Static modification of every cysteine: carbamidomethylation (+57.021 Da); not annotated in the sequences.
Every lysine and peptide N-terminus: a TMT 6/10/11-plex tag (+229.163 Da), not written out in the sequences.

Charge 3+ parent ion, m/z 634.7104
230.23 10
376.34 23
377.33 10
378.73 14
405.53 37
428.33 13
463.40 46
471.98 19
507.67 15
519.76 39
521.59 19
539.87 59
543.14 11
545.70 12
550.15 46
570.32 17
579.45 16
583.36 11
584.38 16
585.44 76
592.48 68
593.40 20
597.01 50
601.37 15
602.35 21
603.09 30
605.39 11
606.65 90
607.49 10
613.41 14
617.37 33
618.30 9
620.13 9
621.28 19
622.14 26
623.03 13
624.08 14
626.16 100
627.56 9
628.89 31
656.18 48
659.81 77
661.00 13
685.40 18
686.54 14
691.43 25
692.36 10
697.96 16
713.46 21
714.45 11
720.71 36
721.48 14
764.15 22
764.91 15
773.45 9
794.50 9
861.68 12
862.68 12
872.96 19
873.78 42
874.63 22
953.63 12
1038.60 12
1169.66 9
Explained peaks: 606.65 -> b8²⁺; 592.48 -> y3; 656.18 -> b9²⁺; 550.15 -> b7²⁺; 463.40 -> y2; 720.71 -> b10²⁺; 628.89 -> p-H2O³⁺; 691.43 -> y4; 376.34 -> y1; 764.15 -> b11²⁺ or y11-H2O²⁺; 593.40 -> y3 M+1; 521.59 -> b6²⁺; 471.98 -> b5²⁺ or y7-H2O²⁺; 378.73 -> b4²⁺; 861.68 -> y6; 692.36 -> y4 M+1; 627.56 -> b3; 773.45 -> y11²⁺
Suggested sequence: QRLEWVGLVESK 0.99
Matched intensity: 34%
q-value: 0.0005
From protein: Poly(A) polymerase alpha (PAPOLA, P51003)
Location: 386-397

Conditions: Source species: Homo sapiens. Peptides were produced with trypsin as the protease. The instrument was Orbitrap Fusion Lumos, and the fragmentation method was CID. Low-resolution MS/MS; allow 0.5 m/z on fragment masses.